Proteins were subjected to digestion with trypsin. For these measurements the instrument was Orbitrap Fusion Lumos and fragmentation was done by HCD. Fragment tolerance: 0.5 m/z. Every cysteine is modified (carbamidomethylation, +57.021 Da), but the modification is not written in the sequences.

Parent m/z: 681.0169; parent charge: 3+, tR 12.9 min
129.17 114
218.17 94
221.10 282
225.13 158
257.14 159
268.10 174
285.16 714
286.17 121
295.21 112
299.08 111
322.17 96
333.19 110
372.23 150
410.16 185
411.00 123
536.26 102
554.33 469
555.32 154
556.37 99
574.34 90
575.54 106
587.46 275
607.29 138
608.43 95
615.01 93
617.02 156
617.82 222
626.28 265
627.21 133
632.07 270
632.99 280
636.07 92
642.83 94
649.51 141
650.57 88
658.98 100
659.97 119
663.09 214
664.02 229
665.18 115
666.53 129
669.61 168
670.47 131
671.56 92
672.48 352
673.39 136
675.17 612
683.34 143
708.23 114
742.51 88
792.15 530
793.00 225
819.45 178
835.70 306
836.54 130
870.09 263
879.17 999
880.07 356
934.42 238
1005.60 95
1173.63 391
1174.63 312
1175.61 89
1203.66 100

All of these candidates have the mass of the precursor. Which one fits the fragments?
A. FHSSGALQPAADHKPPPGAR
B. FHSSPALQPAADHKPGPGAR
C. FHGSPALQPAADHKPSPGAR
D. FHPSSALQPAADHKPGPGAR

Choose B, FHSSPALQPAADHKPGPGAR. A count of matched b and y ions gives 11 for A, 17 for B, 8 for C and 14 for D.

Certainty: 0.99
Annotated peaks: 257.14 = a2 | 285.16 = b2 | 372.23 = b3 | 536.26 = y6-18 | 554.33 = y6 | 555.32 = y6+i | 587.46 = y12^2 | 675.17 = parent-18^3 | 708.23 = y14^2 | 792.15 = y16^2 | 819.45 = y8 | 835.70 = y17^2 | 870.09 = b17^2 or y18-18^2 | 879.17 = y18^2 | 934.42 = y9 | 1005.60 = y10 | 1173.63 = y12 | 1174.63 = y12+i